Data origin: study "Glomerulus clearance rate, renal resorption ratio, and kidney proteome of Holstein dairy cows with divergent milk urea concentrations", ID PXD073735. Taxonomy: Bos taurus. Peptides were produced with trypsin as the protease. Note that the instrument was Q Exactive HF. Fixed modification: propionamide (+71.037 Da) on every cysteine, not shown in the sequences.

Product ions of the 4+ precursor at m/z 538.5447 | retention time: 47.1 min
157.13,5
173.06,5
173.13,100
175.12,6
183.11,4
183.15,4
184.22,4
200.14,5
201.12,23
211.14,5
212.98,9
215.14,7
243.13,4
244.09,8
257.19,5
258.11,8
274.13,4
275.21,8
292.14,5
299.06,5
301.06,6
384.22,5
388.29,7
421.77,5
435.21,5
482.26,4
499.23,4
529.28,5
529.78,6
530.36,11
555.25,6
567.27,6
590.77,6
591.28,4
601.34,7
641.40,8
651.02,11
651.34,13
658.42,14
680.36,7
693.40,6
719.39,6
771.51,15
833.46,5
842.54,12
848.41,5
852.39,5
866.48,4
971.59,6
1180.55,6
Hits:
#1 TVGPHQFLGDQEAIQAAIKK (90%)
Modified residues: none
Molecular formula: C96H155N27O29
Mass error: +0.6 ppm
Matched intensity: 60%
Bonds covered: 8 of 19
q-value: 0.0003
Neutral mass: 2150.150 Da
Residues the ladder does not order: T1-V2, G3-Q11
Peaks accounted for:
m/z 173.06: internal-GD
m/z 173.13: a2
m/z 183.11: b2-H2O
m/z 201.12: b2
m/z 244.09: internal-DQ
m/z 257.19: y2-H2O
m/z 258.11: internal-QE
m/z 275.21: y2
m/z 292.14: internal-GPH
m/z 384.22: internal-AIQA
m/z 388.29: y3
m/z 421.77: y8²⁺
m/z 530.36: y5
m/z 641.40: y6-NH3
m/z 651.02: y18³⁺
m/z 658.42: y6
m/z 771.51: y7
m/z 842.54: y8
m/z 971.59: y9